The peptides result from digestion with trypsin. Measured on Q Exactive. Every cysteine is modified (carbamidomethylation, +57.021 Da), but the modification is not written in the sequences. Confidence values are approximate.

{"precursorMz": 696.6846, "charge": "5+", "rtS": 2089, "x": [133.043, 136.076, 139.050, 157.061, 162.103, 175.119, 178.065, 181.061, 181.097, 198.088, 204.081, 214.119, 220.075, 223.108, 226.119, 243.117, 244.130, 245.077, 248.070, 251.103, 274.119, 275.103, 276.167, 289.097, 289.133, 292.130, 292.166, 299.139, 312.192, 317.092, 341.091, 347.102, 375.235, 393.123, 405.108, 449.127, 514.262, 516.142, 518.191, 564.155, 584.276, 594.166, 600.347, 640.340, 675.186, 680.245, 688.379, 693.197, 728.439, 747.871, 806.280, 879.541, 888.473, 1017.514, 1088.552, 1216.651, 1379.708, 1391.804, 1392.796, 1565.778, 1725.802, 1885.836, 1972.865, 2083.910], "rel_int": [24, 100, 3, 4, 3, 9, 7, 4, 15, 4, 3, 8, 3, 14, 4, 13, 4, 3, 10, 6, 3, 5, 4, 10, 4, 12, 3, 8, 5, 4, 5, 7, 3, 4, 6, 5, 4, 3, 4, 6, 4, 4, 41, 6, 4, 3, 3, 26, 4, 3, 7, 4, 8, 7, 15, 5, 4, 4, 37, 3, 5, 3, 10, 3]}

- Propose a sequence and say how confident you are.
  - CQCDELCSYYQSCCADYQAECKPQVTR - 90%

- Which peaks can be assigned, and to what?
  y1 at 175.119 | y2 at 276.167 | y3 at 375.235 | y5 at 600.347 | y6 at 728.439 | y7 at 888.473 | y8 at 1017.514 | y9 at 1088.552 | b2 at 289.097 | b3 at 449.127 | b4 at 564.155 | b5 at 693.197 | b6 at 806.280 | y5-NH3^2 at 292.166 | b5-H2O at 675.186 | a1 at 133.043 | internal CS-CO at 220.075 | internal SY-CO at 223.108 | internal PQ at 226.119 | internal DE at 245.077 | internal CS at 248.070 | internal SY at 251.103 | internal CK at 289.133 | internal YQ at 292.130 | internal CAD at 347.102 | internal CDE at 405.108 | internal CDEL at 518.191 | immonium Y at 136.076

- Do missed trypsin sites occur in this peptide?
  Zero missed sites.

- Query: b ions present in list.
  b2, b3, b4, b5 and b6.